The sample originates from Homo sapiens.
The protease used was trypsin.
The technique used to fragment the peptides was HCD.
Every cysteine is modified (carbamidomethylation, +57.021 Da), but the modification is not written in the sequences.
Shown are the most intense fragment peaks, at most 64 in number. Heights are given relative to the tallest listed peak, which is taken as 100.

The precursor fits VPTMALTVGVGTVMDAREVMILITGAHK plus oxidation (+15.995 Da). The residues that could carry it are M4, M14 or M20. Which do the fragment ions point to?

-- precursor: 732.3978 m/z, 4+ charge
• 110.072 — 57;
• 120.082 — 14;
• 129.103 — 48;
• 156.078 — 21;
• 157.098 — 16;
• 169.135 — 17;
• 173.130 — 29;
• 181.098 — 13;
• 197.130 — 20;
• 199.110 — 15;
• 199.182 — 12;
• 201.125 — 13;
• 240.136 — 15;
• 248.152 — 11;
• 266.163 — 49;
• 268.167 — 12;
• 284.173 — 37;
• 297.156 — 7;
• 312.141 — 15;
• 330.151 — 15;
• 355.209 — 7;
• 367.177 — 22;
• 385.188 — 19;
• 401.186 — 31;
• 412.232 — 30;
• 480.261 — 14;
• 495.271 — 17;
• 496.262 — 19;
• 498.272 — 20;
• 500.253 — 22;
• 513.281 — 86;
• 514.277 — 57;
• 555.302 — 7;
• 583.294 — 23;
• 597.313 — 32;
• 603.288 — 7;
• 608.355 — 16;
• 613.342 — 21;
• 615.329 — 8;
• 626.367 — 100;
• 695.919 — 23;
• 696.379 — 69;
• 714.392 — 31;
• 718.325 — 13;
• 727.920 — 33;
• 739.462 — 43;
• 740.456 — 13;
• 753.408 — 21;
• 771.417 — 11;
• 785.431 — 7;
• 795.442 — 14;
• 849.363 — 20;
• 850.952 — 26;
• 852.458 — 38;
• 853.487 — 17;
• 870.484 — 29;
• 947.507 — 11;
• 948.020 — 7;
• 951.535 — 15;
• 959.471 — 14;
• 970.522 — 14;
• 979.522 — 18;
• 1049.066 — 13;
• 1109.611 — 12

Assigned site M20: VPTMALTVGVGTVMDAREVM[Oxidation]ILITGAHK. Compatible with y13 2+ at 727.920 and y14 2+ at 785.431: M20. Not compatible: M14. With the modification on M20 there is a fit to b7 at 714.392, y13 2+ at 727.920 and b9 at 870.484; with it on M4 there is not.

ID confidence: very strong
Fragment annotation:
mz,ion
110.072,Imm-H
129.103,y1-H2O
157.098,internal VG
169.135,a2
173.130,internal TV-CO
181.098,internal PT-H2O
197.130,b2
199.110,internal PT
201.125,internal TV
266.163,y2-H2O
284.173,y2
312.141,internal PTM-H2O
330.151,internal PTM
355.209,y3
367.177,internal TGAH
401.186,internal PTMA
412.232,y4
495.271,y5-H2O
500.253,b5
513.281,y5
514.277,internal PTMAL
608.355,y6-H2O
613.342,b6
626.367,y6
695.919,y13-CH4SO 2+
696.379,b7-H2O
714.392,b7
727.920,y13 2+
785.431,y14 2+
795.442,b8-H2O
850.952,y15 2+
870.484,b9
951.535,b10-H2O
970.522,y18-H2O 2+
979.522,y18 2+
1109.611,b12-H2O